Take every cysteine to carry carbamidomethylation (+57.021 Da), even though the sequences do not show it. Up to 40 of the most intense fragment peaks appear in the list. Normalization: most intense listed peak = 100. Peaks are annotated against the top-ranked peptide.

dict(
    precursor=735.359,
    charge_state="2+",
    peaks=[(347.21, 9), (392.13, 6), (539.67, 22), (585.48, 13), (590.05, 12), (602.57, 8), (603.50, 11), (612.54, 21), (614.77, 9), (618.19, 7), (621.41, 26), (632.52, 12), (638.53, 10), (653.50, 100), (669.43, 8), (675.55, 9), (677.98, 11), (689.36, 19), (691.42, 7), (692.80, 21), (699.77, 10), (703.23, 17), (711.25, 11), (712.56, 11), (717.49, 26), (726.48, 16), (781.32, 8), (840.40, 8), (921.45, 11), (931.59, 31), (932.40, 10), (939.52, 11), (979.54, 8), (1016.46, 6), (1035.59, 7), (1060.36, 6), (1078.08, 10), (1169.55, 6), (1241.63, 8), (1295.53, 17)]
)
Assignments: 653.50 is b_5 | 931.59 is y_9 | 621.41 is y_11++ | 612.54 is y_11-H2O++ | 689.36 is y_7 | 1295.53 is b_12 | 726.48 is parent-H2O++ | 921.45 is b_8-H2O | 939.52 is b_8 | 677.98 is y_12++ | 932.40 is y_9 isotope | 781.32 is b_6 | 1241.63 is y_11 | 618.19 is y_6 | 392.13 is b_3
Top candidate: DIYFNQASN[+0.9840]GIAR (highly likely, 85%)
PTMs: deamidation on N9; Chemical formula: C64H96N18O22; Matched intensity: 52%; Protein match: Uncharacterized protein (M408DRAFT_62080, A0A0C2XUV3); Measured neutral mass: 1468.703 Da; Residues the ladder does not order: N9-A12

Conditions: The sample is from Serendipita vermifera MAFF 305830. The sample: method: 2D LC-MS/MS, LTQ Orbitrap. Protein digestion was performed with trypsin. The fragment scans are low resolution (about ±0.5 m/z).